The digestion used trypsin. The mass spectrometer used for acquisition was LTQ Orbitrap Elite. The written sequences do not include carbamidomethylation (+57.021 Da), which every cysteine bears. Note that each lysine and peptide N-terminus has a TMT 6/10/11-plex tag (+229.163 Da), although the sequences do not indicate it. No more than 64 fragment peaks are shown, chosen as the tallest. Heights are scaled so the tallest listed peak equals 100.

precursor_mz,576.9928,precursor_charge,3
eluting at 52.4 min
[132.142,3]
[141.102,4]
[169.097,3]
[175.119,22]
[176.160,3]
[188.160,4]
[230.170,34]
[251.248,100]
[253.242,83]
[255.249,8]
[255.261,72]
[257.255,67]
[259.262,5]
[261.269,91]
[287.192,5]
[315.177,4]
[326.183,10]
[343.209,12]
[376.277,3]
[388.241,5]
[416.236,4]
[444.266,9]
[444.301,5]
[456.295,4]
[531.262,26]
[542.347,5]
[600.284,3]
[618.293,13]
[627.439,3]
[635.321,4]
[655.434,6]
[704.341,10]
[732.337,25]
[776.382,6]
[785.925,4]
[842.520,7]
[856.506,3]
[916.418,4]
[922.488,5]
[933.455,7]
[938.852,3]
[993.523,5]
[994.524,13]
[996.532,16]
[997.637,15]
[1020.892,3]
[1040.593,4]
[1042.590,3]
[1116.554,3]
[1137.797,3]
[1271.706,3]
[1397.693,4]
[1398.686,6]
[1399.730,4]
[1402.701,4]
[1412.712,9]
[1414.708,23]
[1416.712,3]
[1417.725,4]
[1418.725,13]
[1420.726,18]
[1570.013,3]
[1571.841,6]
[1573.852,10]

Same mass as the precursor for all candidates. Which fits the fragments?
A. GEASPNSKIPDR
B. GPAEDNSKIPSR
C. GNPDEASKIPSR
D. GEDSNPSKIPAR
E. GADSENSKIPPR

Choose D, GEDSNPSKIPAR. b and y ion matches: 3 for A, 2 for B, 2 for C, 10 for D and 2 for E.

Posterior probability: 99%
Peaks accounted for: {"230.170": "tag ion", "531.262": "b3", "732.337": "b5", "175.119": "y1", "997.637": "y7", "618.293": "b4", "343.209": "y3", "326.183": "y3-NH3", "704.341": "a5", "287.192": "b1", "388.241": "a2", "456.295": "y4", "416.236": "b2", "916.418": "b7", "600.284": "b4-H2O"}